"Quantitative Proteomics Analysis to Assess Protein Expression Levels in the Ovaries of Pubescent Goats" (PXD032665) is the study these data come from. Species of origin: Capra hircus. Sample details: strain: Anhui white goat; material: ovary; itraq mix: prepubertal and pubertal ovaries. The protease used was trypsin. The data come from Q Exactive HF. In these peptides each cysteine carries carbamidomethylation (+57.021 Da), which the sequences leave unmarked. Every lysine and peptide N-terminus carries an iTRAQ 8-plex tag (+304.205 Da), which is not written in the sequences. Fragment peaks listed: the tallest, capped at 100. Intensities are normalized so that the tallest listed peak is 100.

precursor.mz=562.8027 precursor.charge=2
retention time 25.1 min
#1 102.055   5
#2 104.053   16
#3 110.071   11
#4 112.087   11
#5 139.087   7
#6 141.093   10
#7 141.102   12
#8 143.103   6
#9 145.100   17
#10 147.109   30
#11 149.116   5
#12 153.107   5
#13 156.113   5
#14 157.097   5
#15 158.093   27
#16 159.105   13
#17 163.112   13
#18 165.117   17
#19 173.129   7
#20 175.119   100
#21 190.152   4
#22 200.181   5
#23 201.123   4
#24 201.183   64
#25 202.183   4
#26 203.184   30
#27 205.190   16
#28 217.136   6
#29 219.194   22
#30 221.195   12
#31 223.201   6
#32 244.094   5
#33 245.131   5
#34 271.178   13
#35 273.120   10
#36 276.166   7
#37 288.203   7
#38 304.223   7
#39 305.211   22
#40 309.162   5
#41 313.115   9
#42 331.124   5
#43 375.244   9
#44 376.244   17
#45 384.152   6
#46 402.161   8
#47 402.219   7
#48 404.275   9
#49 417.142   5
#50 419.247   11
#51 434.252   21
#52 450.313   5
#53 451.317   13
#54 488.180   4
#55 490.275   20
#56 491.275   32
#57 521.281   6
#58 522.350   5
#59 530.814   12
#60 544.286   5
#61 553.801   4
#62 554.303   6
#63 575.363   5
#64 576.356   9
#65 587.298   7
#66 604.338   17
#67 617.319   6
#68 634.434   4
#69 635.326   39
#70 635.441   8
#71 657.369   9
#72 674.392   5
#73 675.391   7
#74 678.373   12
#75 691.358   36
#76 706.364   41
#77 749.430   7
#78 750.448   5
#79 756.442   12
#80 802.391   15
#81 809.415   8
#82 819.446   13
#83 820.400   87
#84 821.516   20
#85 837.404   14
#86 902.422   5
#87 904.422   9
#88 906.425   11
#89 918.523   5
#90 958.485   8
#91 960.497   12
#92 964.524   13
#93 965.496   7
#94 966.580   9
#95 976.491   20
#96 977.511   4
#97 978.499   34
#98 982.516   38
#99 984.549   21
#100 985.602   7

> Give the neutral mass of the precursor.
1123.591 Da, obtained as 2 × (m/z − 1.00728).

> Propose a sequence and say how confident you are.
1) ESNAMLR | 99%

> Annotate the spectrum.
y1	175.119
y2	288.203
y3	419.247
y4	490.275
y6	691.358
b1	434.252
b2	521.281
b3	635.326
b4	706.364
b5	837.404
y1-NH3	158.093
y2-NH3	271.178
y3-NH3	402.219
y5-NH3	587.298
b3-H2O	617.319
a4	678.373
p-H2O++	553.801
p-NH3++	554.303
int SNA	273.120
immonium E	102.055
immonium M	104.053
immonium R-NH3	112.087
whole tag	305.211

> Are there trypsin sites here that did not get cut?
It has none.